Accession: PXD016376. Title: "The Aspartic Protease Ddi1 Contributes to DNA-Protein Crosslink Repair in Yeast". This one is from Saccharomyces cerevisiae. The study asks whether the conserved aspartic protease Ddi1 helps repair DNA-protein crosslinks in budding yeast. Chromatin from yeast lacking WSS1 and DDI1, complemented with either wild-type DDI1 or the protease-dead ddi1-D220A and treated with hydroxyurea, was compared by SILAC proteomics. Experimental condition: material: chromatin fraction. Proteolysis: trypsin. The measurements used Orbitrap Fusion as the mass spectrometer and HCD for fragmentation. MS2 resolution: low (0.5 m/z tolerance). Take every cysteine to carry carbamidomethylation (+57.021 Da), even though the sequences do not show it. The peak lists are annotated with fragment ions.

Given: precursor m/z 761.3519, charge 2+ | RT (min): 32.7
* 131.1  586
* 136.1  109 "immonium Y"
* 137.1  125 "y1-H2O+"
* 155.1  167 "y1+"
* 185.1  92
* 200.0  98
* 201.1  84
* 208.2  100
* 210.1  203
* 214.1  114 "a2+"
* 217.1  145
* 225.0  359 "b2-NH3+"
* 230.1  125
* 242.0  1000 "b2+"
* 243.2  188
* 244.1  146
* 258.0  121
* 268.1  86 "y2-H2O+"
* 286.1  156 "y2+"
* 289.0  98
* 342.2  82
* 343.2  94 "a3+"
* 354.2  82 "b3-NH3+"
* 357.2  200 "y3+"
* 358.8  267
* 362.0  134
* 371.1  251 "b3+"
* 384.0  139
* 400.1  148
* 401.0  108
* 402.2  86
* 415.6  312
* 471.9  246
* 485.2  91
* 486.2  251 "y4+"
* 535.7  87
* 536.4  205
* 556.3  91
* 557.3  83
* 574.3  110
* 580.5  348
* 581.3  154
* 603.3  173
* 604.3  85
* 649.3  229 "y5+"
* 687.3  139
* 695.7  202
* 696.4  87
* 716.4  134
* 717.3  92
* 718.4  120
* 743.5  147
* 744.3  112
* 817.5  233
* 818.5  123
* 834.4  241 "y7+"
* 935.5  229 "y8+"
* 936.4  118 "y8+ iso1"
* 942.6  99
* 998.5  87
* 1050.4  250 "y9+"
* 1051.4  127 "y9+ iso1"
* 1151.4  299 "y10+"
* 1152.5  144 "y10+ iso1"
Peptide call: LQETDTANYEAMK[+8.0142]
Posterior probability: 0.99
Calculated monoisotopic mass: 1520.6908 Da; Error: -1.0 ppm; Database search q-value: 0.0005; Protein: Eukaryotic translation initiation factor 3 subunit A (RPG1, P38249)